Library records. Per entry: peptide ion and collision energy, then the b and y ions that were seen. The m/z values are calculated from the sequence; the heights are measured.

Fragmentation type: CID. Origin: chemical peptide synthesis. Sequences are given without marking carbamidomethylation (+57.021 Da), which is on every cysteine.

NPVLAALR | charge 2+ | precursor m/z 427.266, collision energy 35
175.119 140 y1
212.103 250 b2
272.184 30 y5²⁺
288.203 120 y2
311.171 569 b3
321.719 130 y6²⁺
359.240 380 y3
370.245 529 y7²⁺
430.277 40 y4
495.293 130 b5
543.361 999 y5
566.330 70 b6
642.430 340 y6
679.414 40 b7
739.482 10 y7

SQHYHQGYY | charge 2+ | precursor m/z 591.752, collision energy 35
182.081 20 y1
216.098 40 b2
345.145 60 y2
353.157 60 b3
391.172 30 b6²⁺
402.166 20 y3
419.683 130 b7²⁺
484.206 320 y7²⁺
501.215 999 b8²⁺
516.220 60 b4
530.225 90 y4

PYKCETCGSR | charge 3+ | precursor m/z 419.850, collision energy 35
175.119 70 y1
195.113 20 b3²⁺
240.105 60 y4²⁺
261.123 60 b2
262.151 50 y2
275.128 30 b4²⁺
290.629 30 y5²⁺
319.172 250 y3
339.649 60 b5²⁺
355.150 80 y6²⁺
389.218 150 b3
390.173 230 b6²⁺
435.166 60 y7²⁺
470.189 120 b7²⁺
479.203 290 y4
498.699 140 b8²⁺
499.213 579 y8²⁺
542.215 60 b9²⁺
549.249 40 b4
580.251 160 y5
580.745 999 y9²⁺
678.292 20 b5
709.293 30 y6
869.324 100 y7

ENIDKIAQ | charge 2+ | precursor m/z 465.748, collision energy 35
147.076 522 y1
218.114 661 y2
244.093 154 b2
331.198 277 y3
344.205 230 y6²⁺
357.177 92 b3
392.714 46 b7²⁺
401.227 46 y7²⁺
459.293 369 y4
574.320 999 y5
600.299 15 b5
687.404 307 y6
713.383 92 b6
784.420 169 b7
801.446 61 y7

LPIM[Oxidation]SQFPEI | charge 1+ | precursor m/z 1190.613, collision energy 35
358.197 160 y3
471.264 70 b4
505.266 50 y4
558.296 60 b5
633.324 20 y5
686.354 240 b6
720.356 300 y6
833.423 999 b7
867.392 40 y7
930.475 30 b8
980.476 10 y8
1059.518 300 b9
1077.529 60 y9

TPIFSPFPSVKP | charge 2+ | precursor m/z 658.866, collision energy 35
244.166 220 y2
312.192 150 b3
430.266 140 y4
459.260 130 b4
503.274 190 y9²⁺
527.319 549 y5
546.292 260 b5
559.816 90 y10²⁺
601.334 659 b11²⁺
608.342 260 y11²⁺
771.440 490 y7
790.413 360 b7
858.472 380 y8
1005.540 340 y9
1073.567 999 b10
1201.662 200 b11

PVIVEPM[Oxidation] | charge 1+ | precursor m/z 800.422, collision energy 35
263.106 160 y2
310.213 100 b3
392.149 40 y3
409.281 80 b4
491.217 50 y4
538.324 999 b5
604.301 20 y5
635.376 60 b6

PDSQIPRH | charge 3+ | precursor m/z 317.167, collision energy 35
156.077 290 y1
156.593 20 y2²⁺
205.119 190 y3²⁺
213.087 100 b2
261.661 40 y4²⁺
300.119 100 b3
312.178 230 y2
325.690 20 y5²⁺
369.206 240 y6²⁺
397.711 120 b7²⁺
409.231 999 y3
426.720 420 y7²⁺
428.178 629 b4
522.315 60 y4
541.262 30 b5

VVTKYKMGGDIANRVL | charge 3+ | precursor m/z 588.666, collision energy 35
199.144 40 b2
300.192 20 b3
343.221 10 y6²⁺
387.271 10 y3
457.756 10 y9²⁺
501.314 80 y4
523.277 460 y10²⁺
540.281 130 b10²⁺
572.352 190 y5
668.856 370 y12²⁺
685.436 110 y6
719.445 10 b6
732.903 150 y13²⁺
767.414 20 b14²⁺
783.427 999 y14²⁺
800.462 20 y7
816.948 30 b15²⁺
832.961 60 y15²⁺
857.484 20 y8
914.505 60 y9
1045.546 30 y10

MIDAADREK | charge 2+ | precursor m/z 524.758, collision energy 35
245.132 166 b2
345.182 83 y6²⁺
360.159 270 b3
387.184 42 b7²⁺
402.696 603 y7²⁺
431.196 166 b4
432.257 395 y3
451.705 62 b8²⁺
459.238 437 y8²⁺
502.233 250 b5
547.283 125 y4
617.260 166 b6
618.321 291 y5
689.358 395 y6
773.361 42 b7
804.385 999 y7
902.404 146 b8
917.469 104 y8

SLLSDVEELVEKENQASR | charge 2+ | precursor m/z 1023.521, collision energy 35
314.207 10 b3
333.188 40 y3
461.247 40 y4
516.266 30 b5
530.773 20 y9²⁺
575.290 280 y5
587.315 30 y10²⁺
615.335 30 b6
651.836 40 y11²⁺
671.859 20 b12²⁺
704.332 470 y6
716.357 50 y12²⁺
736.380 20 b13²⁺
744.377 80 b7
765.892 270 y13²⁺
793.401 10 b14²⁺
823.405 80 y14²⁺
832.427 739 y7
857.431 40 b15²⁺
866.921 260 y15²⁺
873.420 140 b8
892.949 30 b16²⁺
923.463 330 y16²⁺
936.465 10 b17²⁺
961.470 999 y8
980.005 40 y17²⁺
986.504 130 b9
1060.538 769 y9
1085.573 70 b10
1173.622 559 y10
1214.615 60 b11
1302.665 490 y11
1342.710 20 b12
1431.707 480 y12
1471.753 140 b13
1530.776 130 y13
1585.796 20 b14
1645.803 90 y14
1713.854 40 b15
1732.835 110 y15
1784.891 10 b16
1845.919 20 y16
1871.923 30 b17